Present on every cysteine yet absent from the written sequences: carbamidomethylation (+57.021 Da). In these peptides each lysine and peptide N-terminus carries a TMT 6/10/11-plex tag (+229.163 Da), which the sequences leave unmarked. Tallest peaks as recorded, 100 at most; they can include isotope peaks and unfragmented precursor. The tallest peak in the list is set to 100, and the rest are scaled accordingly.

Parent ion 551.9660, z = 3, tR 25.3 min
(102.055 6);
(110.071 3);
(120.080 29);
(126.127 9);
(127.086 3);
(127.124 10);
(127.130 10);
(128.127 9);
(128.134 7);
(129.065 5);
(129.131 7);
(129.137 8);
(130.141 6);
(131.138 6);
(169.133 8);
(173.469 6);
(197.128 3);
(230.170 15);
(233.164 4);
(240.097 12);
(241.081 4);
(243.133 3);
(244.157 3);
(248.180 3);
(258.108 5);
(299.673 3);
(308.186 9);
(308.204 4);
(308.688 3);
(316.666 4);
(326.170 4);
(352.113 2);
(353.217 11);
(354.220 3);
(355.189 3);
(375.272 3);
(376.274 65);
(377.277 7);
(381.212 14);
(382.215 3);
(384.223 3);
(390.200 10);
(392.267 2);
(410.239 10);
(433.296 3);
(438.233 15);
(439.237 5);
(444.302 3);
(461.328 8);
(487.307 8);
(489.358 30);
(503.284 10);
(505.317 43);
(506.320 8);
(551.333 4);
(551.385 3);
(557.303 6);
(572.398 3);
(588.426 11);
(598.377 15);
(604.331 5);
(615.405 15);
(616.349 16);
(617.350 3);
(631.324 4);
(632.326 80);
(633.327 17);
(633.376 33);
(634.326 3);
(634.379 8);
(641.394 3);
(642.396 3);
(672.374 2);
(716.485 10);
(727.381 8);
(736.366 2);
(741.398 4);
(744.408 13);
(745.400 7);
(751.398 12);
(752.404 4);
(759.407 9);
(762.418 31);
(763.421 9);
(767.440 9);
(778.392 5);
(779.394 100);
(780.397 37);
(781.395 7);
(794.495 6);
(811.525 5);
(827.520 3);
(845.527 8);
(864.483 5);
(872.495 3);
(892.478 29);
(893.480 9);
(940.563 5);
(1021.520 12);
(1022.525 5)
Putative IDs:
#1 CLEFIEQEK, probability 99%
PTMs: only the fixed ones
Mass error: -5.3 ppm
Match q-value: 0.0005
Taxon: Chaetomium thermophilum
Residues whose order the peaks leave open: none
Assigned peaks:
- immonium E, 102.06
- immonium F, 120.08
- reporter ion, 126.13
- reporter ion, 127.12
- reporter ion, 127.13
- reporter ion, 128.13
- reporter ion, 128.13
- reporter ion, 129.13
- reporter ion, 129.14
- reporter ion, 130.14
- reporter ion, 131.14
- whole tag, 230.17
- int EQ-H2O, 240.10
- int LE, 243.13
- y2-H2O^2, 244.16
- int EQ, 258.11
- y3-H2O^2, 308.19
- y3-H2O^2 iso1, 308.69
- y1, 376.27
- y1 iso1, 377.28
- b1, 390.20
- y2-H2O, 487.31
- b2, 503.28
- y2, 505.32
- y2 iso1, 506.32
- a3, 604.33
- y3-NH3, 616.35
- y3-NH3 iso1, 617.35
- b3, 632.33
- b3 iso1, 633.33
- y3, 633.38
- b3 iso2, 634.33
- y3 iso1, 634.38
- y4-H2O, 744.41
- a4, 751.40
- a4 iso1, 752.40
- y4, 762.42
- y4 iso1, 763.42
- b4, 779.39
- b4 iso1, 780.40
- b4 iso2, 781.40
- a5, 864.48
- b5, 892.48
- b5 iso1, 893.48
- b6, 1021.52
- b6 iso1, 1022.53

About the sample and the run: Taxonomy: Thermochaetoides thermophila. Experimental condition: strain: CGMCC 3.17990; material: mycelium; medium: CCM medium; time: 3 days growth; temperature: 30, 50 and 55 °C mixed in one TMT set; fraction: 10. The proteins had been digested by trypsin. Fragmentation was carried out by HCD, with Q Exactive Plus as the instrument.